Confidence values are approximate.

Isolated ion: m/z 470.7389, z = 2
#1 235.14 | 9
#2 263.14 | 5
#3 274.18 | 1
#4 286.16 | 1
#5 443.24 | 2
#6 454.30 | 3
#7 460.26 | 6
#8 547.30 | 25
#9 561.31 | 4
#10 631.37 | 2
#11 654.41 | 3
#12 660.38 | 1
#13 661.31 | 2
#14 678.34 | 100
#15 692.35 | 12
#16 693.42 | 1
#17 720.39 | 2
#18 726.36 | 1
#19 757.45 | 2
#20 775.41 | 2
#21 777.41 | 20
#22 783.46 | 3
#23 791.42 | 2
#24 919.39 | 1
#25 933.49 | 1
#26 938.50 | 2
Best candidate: YVMSWVR (almost certain)
PTMs: none
Chemical formula: C44H65N11O10S
Calculated monoisotopic mass: 939.4637 Da
Source protein: EP3-1 heavy chain variable region (EP3-1VH, B5UB66)
Location: 32-38
Species: Mus musculus
Ions assigned: 274.18 -> y2; 460.26 -> y3; 547.30 -> y4; 678.34 -> y5; 777.41 -> y6; 263.14 -> b2; 443.24 -> y3-NH3; 661.31 -> y5-NH3; 235.14 -> a2; 286.16 -> int(WV)

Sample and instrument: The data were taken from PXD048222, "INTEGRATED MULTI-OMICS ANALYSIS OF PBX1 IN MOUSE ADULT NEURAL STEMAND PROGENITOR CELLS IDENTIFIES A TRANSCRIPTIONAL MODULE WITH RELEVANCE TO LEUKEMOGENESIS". The sample was obtained from Mus musculus. The digestion used trypsin. Tandem mass spectra were obtained on timsTOF Pro 2. Charge deconvolution was applied to those fragments whose charge was readable.